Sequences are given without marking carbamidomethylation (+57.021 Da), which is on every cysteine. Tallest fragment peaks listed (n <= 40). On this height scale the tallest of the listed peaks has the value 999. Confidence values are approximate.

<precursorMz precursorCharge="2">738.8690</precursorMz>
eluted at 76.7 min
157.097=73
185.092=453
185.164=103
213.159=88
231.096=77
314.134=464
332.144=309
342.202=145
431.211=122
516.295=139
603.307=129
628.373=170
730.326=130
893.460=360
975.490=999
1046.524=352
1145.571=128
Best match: TTEVAPFQDNQVK
Confidence: 0.90
Chemical formula: C64H101N17O23
Theoretical neutral mass: 1475.7256 Da
Precursor error: -1.5 ppm
Matched intensity: 69%
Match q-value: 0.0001
Organism: Pseudomonas aeruginosa
Order not shown by the fragments: T1-E3, P6-Q8, D9-K13
Peak assignments: 185.092 = b2-H2O, 231.096 = int(TE), 314.134 = b3-H2O, 332.144 = b3, 431.211 = b4, 603.307 = y5, 975.490 = y8, 1046.524 = y9

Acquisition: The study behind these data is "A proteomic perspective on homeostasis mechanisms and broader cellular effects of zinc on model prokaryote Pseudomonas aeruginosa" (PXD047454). Sample source (organism): Pseudomonas aeruginosa PAO1. Conditions of this sample: material: cells; medium: M9 minimal medium; time: 16 h (mid-log phase). Enzyme: trypsin. The data come from Q Exactive.